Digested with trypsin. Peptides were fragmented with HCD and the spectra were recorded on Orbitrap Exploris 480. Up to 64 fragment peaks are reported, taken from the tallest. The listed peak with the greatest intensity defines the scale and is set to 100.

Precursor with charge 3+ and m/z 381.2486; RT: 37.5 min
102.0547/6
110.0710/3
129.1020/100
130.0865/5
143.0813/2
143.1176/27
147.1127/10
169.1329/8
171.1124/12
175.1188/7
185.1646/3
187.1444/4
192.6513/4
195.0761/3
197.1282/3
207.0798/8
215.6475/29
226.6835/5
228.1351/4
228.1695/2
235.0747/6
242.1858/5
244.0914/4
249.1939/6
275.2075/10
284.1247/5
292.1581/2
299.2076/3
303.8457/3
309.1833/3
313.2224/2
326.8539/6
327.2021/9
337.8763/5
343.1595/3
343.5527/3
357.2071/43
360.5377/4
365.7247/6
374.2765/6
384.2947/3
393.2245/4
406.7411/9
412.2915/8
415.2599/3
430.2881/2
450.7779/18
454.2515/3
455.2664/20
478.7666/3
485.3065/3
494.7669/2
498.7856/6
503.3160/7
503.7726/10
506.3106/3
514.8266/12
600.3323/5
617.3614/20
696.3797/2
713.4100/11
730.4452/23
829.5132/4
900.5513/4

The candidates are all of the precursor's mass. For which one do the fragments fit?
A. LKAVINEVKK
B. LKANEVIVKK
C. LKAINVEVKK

It's A: LKAVINEVKK. The number of matched b and y ions is 16 for A, 10 for B and 11 for C.

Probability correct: 99%
Fragment assignments:
129.10  y1-H2O
730.45  y6
617.36  y5
450.78  y8(2+)
514.83  y9(2+)
147.11  y1
275.21  y2
327.20  VIN internal
412.29  b4
503.32  y4
374.28  y3
102.05  imm. E
365.72  y6(2+)
130.09  y1-NH3
242.19  b2
600.33  y5-NH3
900.55  y8
829.51  y7
309.18  y5(2+)
506.31  y9-NH3(2+)
343.16  NEV internal
299.21  KAV internal
485.31  y4-H2O
415.26  y7(2+)
384.29  a4
343.55  y9(3+)
313.22  b3